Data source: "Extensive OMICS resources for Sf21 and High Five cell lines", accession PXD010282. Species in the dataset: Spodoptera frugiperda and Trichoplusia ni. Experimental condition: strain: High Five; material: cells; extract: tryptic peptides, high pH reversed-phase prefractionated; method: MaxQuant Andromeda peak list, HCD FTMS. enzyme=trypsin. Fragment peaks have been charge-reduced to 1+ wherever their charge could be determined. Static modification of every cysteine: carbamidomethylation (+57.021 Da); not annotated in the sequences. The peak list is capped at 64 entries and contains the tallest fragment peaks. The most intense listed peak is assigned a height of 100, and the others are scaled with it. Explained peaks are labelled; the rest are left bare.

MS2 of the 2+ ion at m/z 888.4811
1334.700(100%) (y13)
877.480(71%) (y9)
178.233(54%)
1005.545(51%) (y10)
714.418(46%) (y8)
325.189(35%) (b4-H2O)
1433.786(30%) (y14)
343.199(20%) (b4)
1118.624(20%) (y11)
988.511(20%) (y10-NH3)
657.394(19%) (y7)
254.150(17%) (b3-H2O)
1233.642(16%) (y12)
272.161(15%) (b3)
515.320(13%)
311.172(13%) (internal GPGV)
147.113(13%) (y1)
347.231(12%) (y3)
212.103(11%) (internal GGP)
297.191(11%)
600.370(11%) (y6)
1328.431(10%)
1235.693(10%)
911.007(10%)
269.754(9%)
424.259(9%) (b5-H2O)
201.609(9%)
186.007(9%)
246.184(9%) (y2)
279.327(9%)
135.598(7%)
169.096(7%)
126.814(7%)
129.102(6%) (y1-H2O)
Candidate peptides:
  LGTAVTDIQYGGPGVTVK	0.99
PTMs: none; Chemical formula: C79H130N20O26; Calculated mass: 1774.9465 Da; Error: +0.6 ppm; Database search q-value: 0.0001; Observed mass: 1774.948 Da; Order taken from the database: L1-T3, P13-V15